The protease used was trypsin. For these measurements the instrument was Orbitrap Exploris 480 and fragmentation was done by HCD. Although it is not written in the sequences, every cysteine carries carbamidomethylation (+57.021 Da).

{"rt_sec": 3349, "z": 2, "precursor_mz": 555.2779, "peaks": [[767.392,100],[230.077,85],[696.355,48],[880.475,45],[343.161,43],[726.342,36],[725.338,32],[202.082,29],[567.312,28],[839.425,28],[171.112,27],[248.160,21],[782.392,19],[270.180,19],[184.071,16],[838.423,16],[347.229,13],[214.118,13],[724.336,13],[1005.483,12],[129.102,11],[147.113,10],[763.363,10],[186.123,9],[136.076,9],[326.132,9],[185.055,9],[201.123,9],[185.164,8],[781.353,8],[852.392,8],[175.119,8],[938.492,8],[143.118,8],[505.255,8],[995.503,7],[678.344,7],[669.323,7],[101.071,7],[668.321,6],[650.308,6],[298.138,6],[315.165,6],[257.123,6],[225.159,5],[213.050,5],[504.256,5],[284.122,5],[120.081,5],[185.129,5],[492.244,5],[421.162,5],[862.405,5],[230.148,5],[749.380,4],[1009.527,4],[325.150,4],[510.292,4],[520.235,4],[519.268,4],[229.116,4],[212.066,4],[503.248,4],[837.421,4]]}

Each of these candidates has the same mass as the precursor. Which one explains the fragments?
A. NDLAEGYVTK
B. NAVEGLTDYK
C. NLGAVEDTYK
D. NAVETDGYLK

The answer is NDLAEGYVTK, option A. b and y ions matched in the spectrum: 11 for A, 3 for B, 2 for C and 3 for D.

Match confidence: secure, 99%
Annotation: 767.392 -> y7, 230.077 -> b2, 696.355 -> y6, 880.475 -> y8, 343.161 -> b3, 202.082 -> a2, 567.312 -> y5, 248.160 -> y2, 347.229 -> y3, 129.102 -> y1-H2O, 147.113 -> y1, 136.076 -> imm Y, 326.132 -> b3-NH3, 201.123 -> VT internal, 995.503 -> y9, 678.344 -> y6-H2O, 315.165 -> a3, 213.050 -> b2-NH3, 185.129 -> LA internal, 230.148 -> y2-H2O, 749.380 -> y7-H2O, 325.150 -> b3-H2O, 510.292 -> y4, 229.116 -> DL internal, 212.066 -> b2-H2O
Likely also present: VAVIGYGSQGR (2+), giving 171.112 -> b2, 175.119 -> y1, 270.180 -> b3, 504.256 -> y5, 724.336 -> y7, 837.421 -> y8